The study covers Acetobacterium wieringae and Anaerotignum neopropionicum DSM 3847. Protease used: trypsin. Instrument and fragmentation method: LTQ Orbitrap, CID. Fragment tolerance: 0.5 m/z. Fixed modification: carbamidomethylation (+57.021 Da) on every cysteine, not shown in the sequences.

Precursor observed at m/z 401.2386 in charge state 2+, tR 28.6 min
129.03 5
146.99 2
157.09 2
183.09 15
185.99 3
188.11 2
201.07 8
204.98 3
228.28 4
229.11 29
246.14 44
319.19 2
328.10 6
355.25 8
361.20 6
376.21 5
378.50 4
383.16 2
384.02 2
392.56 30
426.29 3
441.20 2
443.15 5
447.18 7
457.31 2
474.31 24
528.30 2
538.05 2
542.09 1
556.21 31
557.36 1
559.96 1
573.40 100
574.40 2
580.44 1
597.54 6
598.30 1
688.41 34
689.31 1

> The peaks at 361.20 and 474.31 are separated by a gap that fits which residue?
A residue mass of 113.08, that of leucine or isoleucine (L/I), matches the observed gap of 113.11.

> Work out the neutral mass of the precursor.
The expression (m/z − 1.00728) × 2 evaluates to 800.463 Da.

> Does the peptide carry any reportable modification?
None to report.

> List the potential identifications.
IDVLDVK (0.99)

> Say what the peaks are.
129.03 -> y1-H2O; 146.99 -> y1; 201.07 -> a2; 229.11 -> b2; 246.14 -> y2; 328.10 -> b3; 361.20 -> y3; 392.56 -> p-H2O^2; 474.31 -> y4; 528.30 -> a5; 556.21 -> b5; 557.36 -> b5 13C; 573.40 -> y5; 574.40 -> y5 13C; 688.41 -> y6; 689.31 -> y6 13C

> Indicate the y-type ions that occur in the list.
y1, y2, y3, y4, y5 and y6.

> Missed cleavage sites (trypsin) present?
No missed sites.

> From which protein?
Large ribosomal subunit protein uL4 (rplD, A0A5D0WNM9, Acetobacterium wieringae), residues 4 to 10.

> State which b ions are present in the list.
b2, b3 and b5.